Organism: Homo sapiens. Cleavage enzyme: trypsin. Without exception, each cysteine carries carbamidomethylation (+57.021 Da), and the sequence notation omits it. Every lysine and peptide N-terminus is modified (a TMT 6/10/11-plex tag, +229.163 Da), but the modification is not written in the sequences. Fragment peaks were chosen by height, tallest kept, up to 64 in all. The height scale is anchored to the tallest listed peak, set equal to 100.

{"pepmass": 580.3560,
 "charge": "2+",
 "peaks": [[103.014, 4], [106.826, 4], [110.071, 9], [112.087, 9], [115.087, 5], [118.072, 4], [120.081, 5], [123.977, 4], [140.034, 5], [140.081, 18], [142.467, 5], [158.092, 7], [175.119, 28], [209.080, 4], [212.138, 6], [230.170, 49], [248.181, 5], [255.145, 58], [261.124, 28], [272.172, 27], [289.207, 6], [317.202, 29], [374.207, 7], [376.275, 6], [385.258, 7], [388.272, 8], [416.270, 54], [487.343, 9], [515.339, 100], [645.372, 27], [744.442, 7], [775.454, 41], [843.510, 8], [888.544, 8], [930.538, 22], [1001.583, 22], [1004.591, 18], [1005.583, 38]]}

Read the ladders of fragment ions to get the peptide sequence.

The precursor sits at m/z 580.3560 with charge 2+, so the neutral mass is 1158.697 Da.

The y ladder begins at 19.018 (water plus a proton) and is read from the C-terminus:
y1 175.119: +156.101 = R
y2 272.172: +97.053 = P
y3 385.258: +113.086 = L/I
y5 645.372: +260.114 = a gap consistent with L/I + M(+15.99), or P + Y
y6 744.442: +99.070 = V
y7 843.510: +99.068 = V
Remaining mass between the last y ion and MH+: 316.19 = S with the terminal +229.16

b ions read from the N-terminal end; the starting point is a proton (1.007):
b1 317.202: +316.195 = S with the terminal +229.16
b2 416.270: +99.068 = V
b3 515.339: +99.069 = V
b5 775.454: +260.115 = a gap consistent with L/I + M(+15.99), or P + Y
b6 888.544: +113.090 = L/I
Step from the last b ion to MH+ less water: 253.15 = a gap consistent with P + R

Putting the steps together: SVV[260.115 Da]LPR. This is not a full sequence. I and L are not distinguished.

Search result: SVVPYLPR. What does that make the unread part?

260.115: PY, 260.116 by calculation
Whole peptide: calculated 1158.696 Da, measured 1158.697.

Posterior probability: 0.99
Annotation: 515.339 (b3); 255.145 (y2-NH3); 416.270 (b2); 230.170 (intact tag); 775.454 (b5); 317.202 (b1); 175.119 (y1); 261.124 (internal-PY); 272.172 (y2); 645.372 (y5); 112.087 (immonium R-NH3); 487.343 (a3); 843.510 (y7); 388.272 (a2); 888.544 (b6); 385.258 (y3); 744.442 (y6); 374.207 (internal-PYL); 158.092 (y1-NH3); 289.207 (a1)